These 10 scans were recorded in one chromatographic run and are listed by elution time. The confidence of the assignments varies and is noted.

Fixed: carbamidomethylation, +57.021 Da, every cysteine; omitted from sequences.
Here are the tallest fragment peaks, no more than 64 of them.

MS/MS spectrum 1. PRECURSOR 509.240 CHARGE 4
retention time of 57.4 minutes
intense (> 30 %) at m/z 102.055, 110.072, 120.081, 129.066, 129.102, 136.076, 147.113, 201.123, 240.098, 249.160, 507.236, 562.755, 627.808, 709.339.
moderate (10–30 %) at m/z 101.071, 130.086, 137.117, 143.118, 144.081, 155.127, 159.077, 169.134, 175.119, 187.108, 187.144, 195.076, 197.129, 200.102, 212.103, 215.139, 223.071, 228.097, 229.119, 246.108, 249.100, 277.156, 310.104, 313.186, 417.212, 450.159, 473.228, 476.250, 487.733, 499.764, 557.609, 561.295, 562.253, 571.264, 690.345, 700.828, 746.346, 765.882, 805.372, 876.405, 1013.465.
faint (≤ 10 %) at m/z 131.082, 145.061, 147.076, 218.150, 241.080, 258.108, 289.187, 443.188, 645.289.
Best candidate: EQSGTIYLQHADEEREK isolated at M+1 - likely, 75%; EQ[Deamidated]SGTIYLQHADEEREK - unlikely, 15%
Deamidation and a 13C precursor both add about 1 Da.
Assigned peaks (first sequence): 101.071 is imm Q, 102.055 is a1, 110.072 is imm H, 129.102 is y1-18, 130.086 is y1-17, 131.082 is internal GT-28, 136.076 is imm Y, 145.061 is internal SG, 147.113 is y1, 159.077 is internal GT, 187.144 is internal TI-28, 197.129 is internal TI-18, 215.139 is internal TI, 228.097 is internal SGT-18, 240.098 is b2-18, 241.080 is b2-17, 246.108 is internal SGT, 249.160 is internal IY-28, 258.108 is b2, 277.156 is internal IY, 473.228 is y11(3+), 507.236 is y8(2+), 561.295 is y4, 562.755 is y9-17(2+), 571.264 is y9(2+), 627.808 is y10(2+), 690.345 is y5, 700.828 is y11-17(2+), 709.339 is y11(2+), 765.882 is y12(2+), 805.372 is y6, 876.405 is y7, 1013.465 is y8

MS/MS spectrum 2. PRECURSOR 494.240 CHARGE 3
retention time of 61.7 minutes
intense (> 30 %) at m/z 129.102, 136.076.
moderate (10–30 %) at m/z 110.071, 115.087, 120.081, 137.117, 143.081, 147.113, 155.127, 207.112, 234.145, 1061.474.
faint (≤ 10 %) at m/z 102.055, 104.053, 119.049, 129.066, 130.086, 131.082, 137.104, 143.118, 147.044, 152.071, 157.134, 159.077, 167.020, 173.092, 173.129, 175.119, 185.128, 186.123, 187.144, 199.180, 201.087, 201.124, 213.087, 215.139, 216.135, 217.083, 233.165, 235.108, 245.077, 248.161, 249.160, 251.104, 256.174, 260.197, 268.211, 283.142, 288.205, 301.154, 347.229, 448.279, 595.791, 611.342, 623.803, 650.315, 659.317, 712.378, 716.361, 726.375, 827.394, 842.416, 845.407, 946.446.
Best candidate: YAGKDGYN[Deamidated]YTLSK - probable, 90%
Molecular formula: C67H97N15O23
Assigned peaks: 129.066 is internal AG, 129.102 is y1-18, 130.086 is y1-17, 136.076 is imm Y, 147.113 is y1, 173.129 is internal LS-28, 186.123 is internal GK, 187.144 is internal TL-28, 201.124 is internal LS, 207.112 is a2, 215.139 is internal TL, 216.135 is y2-18, 234.145 is y2, 235.108 is b2, 301.154 is internal GKD, 347.229 is y3, 448.279 is y4, 611.342 is y5, 623.803 is y11(2+), 650.315 is y12-18(2+), 659.317 is y12(2+), 726.375 is y6, 946.446 is y8, 1061.474 is y9

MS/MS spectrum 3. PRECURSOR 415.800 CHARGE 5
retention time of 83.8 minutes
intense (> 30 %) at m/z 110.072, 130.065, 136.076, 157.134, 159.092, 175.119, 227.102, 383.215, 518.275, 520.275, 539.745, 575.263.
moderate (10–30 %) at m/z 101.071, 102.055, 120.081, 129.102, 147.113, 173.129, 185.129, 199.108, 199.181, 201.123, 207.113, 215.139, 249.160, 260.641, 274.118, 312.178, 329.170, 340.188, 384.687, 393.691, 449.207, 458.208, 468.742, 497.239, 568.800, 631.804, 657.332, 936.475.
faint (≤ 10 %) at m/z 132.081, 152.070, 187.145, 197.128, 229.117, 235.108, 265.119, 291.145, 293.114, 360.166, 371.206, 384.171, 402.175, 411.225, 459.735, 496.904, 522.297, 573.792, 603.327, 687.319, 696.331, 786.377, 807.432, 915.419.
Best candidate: AIWSQ[Deamidated]PELAYEEHHAHR - likely, 80%; AIWSQPELAYEEHHAHR isolated at M+1 - unlikely, 15%
Deamidation and a 13C precursor both add about 1 Da.
Assigned peaks (first sequence): 102.055 is imm E, 110.072 is imm H, 136.076 is imm Y, 157.134 is a2, 159.092 is imm W, 175.119 is y1, 185.129 is b2, 199.108 is internal Q[Deamidated]P-28, 207.113 is internal AY-28, 227.102 is internal Q[Deamidated]P, 235.108 is internal AY, 260.641 is y4(2+), 265.119 is internal YE-28, 274.118 is internal WS, 293.114 is internal YE, 312.178 is y2, 329.170 is y5(2+), 340.188 is internal PEL, 360.166 is y8(3+), 371.206 is b3, 383.215 is y3, 384.687 is y6-18(2+), 393.691 is y6(2+), 411.225 is internal PELA, 449.207 is y7-18(2+), 458.208 is y7(2+), 496.904 is y12(3+), 497.239 is y12(3+) M+1, 520.275 is y4, 539.745 is y8(2+), 575.263 is y9(2+), 631.804 is y10(2+), 657.332 is y5, 687.319 is y11-18(2+), 696.331 is y11(2+), 786.377 is y6, 915.419 is y7

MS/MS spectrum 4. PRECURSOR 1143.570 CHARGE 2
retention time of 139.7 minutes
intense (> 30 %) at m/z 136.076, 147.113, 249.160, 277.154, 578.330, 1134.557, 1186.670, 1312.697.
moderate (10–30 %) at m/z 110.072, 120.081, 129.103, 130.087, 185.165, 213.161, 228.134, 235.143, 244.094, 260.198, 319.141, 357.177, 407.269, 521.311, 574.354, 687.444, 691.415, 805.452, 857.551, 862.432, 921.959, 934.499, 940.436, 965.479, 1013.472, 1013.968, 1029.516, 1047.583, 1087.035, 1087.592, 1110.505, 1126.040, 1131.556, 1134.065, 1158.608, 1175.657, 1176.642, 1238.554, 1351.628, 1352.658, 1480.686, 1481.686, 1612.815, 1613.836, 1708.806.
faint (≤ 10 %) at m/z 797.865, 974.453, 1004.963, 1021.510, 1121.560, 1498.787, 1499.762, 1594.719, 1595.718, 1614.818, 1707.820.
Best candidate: INESTQNWHQLENIGNFIK isolated at M+1 - probable, 90%
Molecular formula: C101H153N29O32
Assigned peaks: 110.072 is imm H, 120.081 is imm F, 129.103 is y1-18, 130.087 is y1-17, 147.113 is y1, 228.134 is b2, 244.094 is internal NE, 260.198 is y2, 319.141 is internal GNF, 357.177 is b3, 407.269 is y3, 521.311 is y4, 578.330 is y5, 691.415 is y6, 797.865 is b13(2+), 805.452 is y7, 862.432 is y14-17(2+), 934.499 is y8, 1004.963 is b17-17(2+), 1013.472 is b17(2+), 1013.968 is b17(2+) M+1, 1029.516 is y17(2+), 1047.583 is y9, 1110.505 is b9, 1134.065 is p-18(2+), 1134.557 is p-17(2+), 1158.608 is y10-17, 1175.657 is y10, 1238.554 is b10, 1312.697 is y11, 1351.628 is b11, 1480.686 is b12, 1481.686 is b12 M+1, 1498.787 is y12, 1594.719 is b13, 1595.718 is b13 M+1, 1612.815 is y13, 1707.820 is b14

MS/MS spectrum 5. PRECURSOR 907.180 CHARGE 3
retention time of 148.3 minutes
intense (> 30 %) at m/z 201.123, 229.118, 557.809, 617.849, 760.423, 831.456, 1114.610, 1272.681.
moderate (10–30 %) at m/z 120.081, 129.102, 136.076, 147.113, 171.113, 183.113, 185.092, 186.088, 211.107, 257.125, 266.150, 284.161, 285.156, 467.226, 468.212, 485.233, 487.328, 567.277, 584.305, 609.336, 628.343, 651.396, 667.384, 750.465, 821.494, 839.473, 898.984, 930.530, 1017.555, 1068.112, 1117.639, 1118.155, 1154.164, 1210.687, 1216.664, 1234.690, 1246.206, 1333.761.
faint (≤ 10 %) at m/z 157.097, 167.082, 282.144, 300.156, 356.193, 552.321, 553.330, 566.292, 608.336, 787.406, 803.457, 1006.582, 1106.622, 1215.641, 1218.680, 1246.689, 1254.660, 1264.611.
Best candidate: EVANAVVRPLGQVLGTPSVAGSENLLK isolated at M+1 - probable, 90%
Molecular formula: C119H204N34O38
Assigned peaks: 129.102 is y1-18, 147.113 is y1, 157.097 is internal PS-28, 167.082 is internal PS-18, 171.113 is internal VA, 185.092 is internal PS, 186.088 is internal AN, 201.123 is a2, 211.107 is b2-18, 229.118 is b2, 257.125 is internal ANA, 266.150 is internal PSV-18, 282.144 is b3-18, 284.161 is internal PSV, 285.156 is internal VAN, 300.156 is b3, 356.193 is internal VANA, 467.226 is b5-18, 468.212 is b5-17, 485.233 is b5, 487.328 is y4, 557.809 is y11(2+), 566.292 is b6-18, 567.277 is b6-17, 584.305 is b6, 608.336 is y12(2+), 609.336 is b12-17(2+), 617.849 is b12(2+), 667.384 is b13(2+), 760.423 is y7, 831.456 is y8, 839.473 is b8, 930.530 is y9, 1017.555 is y10, 1068.112 is y21(2+), 1106.622 is b11, 1114.610 is y11, 1117.639 is y22(2+), 1234.690 is b12, 1254.660 is y13-18, 1272.681 is y13, 1333.761 is b13

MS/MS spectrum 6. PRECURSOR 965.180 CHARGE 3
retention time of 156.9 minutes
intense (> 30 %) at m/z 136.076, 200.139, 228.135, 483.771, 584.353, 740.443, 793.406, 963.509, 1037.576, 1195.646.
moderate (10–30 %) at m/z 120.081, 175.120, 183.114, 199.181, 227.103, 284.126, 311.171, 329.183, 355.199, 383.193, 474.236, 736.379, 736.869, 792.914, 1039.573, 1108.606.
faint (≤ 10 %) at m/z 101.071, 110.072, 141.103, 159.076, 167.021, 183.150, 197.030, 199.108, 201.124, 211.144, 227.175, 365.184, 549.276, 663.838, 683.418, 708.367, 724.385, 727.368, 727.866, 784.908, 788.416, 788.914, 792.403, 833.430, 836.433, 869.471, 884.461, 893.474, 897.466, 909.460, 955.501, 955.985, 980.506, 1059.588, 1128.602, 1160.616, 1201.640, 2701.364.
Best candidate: NLTYFGVVHGPSAQ[Deamidated]LLSAAPEGVPLAQR - likely, 80%; NLTYFGVVHGPSAQLLSAAPEGVPLAQR isolated at M+1 - unlikely, 15%
Deamidation and a 13C precursor both add about 1 Da.
Assigned peaks (first sequence): 101.071 is imm Q, 110.072 is imm H, 120.081 is imm F, 136.076 is imm Y, 159.076 is internal SA, 175.120 is y1, 183.114 is internal LS-18, 183.150 is internal PL-28, 199.108 is internal PE-28, 199.181 is internal LL-28, 200.139 is a2, 201.124 is internal LS, 211.144 is internal PL, 227.103 is internal PE, 227.175 is internal LL, 228.135 is b2, 284.126 is internal PEG, 311.171 is b3-18, 329.183 is b3, 383.193 is internal PEGV, 474.236 is b4-18, 483.771 is y9(2+), 584.353 is y5, 683.418 is y6, 727.866 is b14-18(2+), 736.869 is b14(2+), 740.443 is y7, 793.406 is b15(2+), 884.461 is b17-18(2+), 955.501 is b19-18(2+), 955.985 is b19-17(2+), 1037.576 is y10, 1108.606 is y11, 1195.646 is y12, 1201.640 is y24(2+)

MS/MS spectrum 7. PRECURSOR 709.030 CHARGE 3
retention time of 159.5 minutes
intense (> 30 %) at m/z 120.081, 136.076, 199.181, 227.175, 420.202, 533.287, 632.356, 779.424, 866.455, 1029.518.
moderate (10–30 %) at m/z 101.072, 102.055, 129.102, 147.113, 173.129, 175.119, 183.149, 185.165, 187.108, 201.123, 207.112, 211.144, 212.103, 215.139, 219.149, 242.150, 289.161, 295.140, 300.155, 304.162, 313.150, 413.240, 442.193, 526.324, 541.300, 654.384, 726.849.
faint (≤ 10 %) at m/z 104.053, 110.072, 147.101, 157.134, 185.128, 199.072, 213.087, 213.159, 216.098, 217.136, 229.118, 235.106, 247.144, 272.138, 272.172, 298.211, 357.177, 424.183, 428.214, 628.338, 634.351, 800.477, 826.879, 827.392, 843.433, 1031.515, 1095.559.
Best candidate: LIADLQPNTEYSFVLMNR isolated at M+1 - probable, 90%
Molecular formula: C95H150N24O29S
Assigned peaks: 101.072 is imm Q, 102.055 is imm E, 104.053 is imm M, 120.081 is imm F, 136.076 is imm Y, 157.134 is internal IA-28, 175.119 is y1, 185.128 is internal IA, 185.165 is internal VL-28, 199.181 is a2, 201.123 is internal DL-28, 207.112 is internal SF-28, 212.103 is internal PN, 213.159 is internal VL, 216.098 is internal NT, 219.149 is internal FV-28, 227.175 is b2, 229.118 is internal DL, 235.106 is internal SF, 242.150 is internal LQ, 247.144 is internal FV, 272.138 is y2-17, 289.161 is y2, 295.140 is internal PNT-18, 298.211 is b3, 300.155 is internal IAD, 313.150 is internal PNT, 357.177 is internal DLQ, 413.240 is b4, 420.202 is y3, 428.214 is internal ADLQ, 442.193 is internal PNTE, 526.324 is b5, 533.287 is y4, 632.356 is y5, 654.384 is b6, 726.849 is y12-18(2+), 779.424 is y6, 866.455 is y7, 1029.518 is y8, 1095.559 is b10

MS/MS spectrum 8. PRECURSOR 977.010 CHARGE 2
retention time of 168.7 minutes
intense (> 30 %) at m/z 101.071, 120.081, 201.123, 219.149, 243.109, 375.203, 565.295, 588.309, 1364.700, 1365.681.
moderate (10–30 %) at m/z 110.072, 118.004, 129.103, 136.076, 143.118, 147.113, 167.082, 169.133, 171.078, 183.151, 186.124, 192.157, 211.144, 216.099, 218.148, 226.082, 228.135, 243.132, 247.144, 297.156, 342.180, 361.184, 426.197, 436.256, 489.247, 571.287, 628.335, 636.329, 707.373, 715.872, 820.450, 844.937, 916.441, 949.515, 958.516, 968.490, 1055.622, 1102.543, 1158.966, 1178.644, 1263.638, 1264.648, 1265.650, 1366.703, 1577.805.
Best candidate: FVQNVTSDLQLAAEFAAK isolated at M+1 - probable, 85%
Molecular formula: C88H138N22O28
Assigned peaks: 101.071 is imm Q, 120.081 is imm F, 129.103 is y1-18, 147.113 is y1, 201.123 is y2-17, 218.148 is y2, 219.149 is a2, 228.135 is internal VQ, 243.109 is internal QN, 247.144 is b2, 375.203 is b3, 436.256 is y4, 489.247 is b4, 565.295 is y5, 571.287 is b5-17, 588.309 is b5, 636.329 is y6, 707.373 is y7, 820.450 is y8, 844.937 is y16-17(2+), 1263.638 is y12, 1264.648 is y12 M+1, 1265.650 is y12 M+2, 1364.700 is y13, 1577.805 is y15

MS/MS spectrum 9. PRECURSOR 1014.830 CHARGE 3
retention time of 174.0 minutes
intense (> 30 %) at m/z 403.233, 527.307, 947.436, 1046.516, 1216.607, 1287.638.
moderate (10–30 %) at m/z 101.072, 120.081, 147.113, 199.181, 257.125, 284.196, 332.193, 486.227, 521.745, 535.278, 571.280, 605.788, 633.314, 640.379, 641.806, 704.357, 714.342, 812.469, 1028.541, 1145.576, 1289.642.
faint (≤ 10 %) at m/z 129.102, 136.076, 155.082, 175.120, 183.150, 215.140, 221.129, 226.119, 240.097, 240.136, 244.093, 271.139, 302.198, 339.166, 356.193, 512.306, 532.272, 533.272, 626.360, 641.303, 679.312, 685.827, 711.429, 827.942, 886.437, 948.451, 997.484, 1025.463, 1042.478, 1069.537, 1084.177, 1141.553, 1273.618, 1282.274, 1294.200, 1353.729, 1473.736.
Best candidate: QQVEGTAQEAVSAAGAAAQQVVDQATEAGQK isolated at M+1 - probable, 85%
Molecular formula: C124H205N39O50
Assigned peaks: 101.072 is a1, 129.102 is y1-18, 147.113 is y1, 240.097 is b2-17, 257.125 is b2, 271.139 is internal AAQ, 332.193 is y3, 339.166 is b3-17, 356.193 is b3, 403.233 is y4, 532.272 is y5, 533.272 is y5 M+1, 633.314 is y6, 704.357 is y7, 714.342 is b7, 947.436 is y9, 1025.463 is b10-17, 1042.478 is b10, 1046.516 is y10, 1141.553 is b11, 1145.576 is y11, 1273.618 is y12

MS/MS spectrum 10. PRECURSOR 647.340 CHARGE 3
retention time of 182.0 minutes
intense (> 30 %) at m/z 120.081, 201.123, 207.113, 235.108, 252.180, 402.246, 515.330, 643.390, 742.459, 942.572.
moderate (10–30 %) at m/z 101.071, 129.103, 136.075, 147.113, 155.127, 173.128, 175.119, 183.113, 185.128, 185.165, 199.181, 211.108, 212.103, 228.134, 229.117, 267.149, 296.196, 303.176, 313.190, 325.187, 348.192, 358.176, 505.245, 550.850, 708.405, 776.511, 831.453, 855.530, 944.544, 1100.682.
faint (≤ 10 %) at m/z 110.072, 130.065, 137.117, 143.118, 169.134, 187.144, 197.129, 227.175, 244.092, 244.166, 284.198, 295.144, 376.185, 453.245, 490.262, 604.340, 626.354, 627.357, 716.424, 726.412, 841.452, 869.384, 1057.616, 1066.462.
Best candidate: EVFFMNTQSIVQLVQR isolated at M+1 - probable, 90%
Molecular formula: C87H139N23O25S
Assigned peaks: 101.071 is imm Q, 120.081 is imm F, 175.119 is y1, 201.123 is a2, 211.108 is b2-18, 228.134 is internal VQ, 229.117 is b2, 267.149 is internal FF-28, 295.144 is internal FF, 303.176 is y2, 348.192 is a3, 358.176 is b3-18, 376.185 is b3, 402.246 is y3, 505.245 is b4-18, 515.330 is y4, 626.354 is y5-17, 627.357 is y5-17 M+1, 643.390 is y5, 742.459 is y6, 855.530 is y7, 869.384 is b7, 942.572 is y8, 1066.462 is b9-18

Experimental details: Species sampled: Homo sapiens. Recorded for this sample: material: prostate tissue, formalin-fixed paraffin-embedded; method: Super-SILAC spike-in standard, SAX fractionation, Q Exactive; extract: whole cell protein extract, FASP digest. Proteins were subjected to digestion with trypsin. Fragmentation = HCD.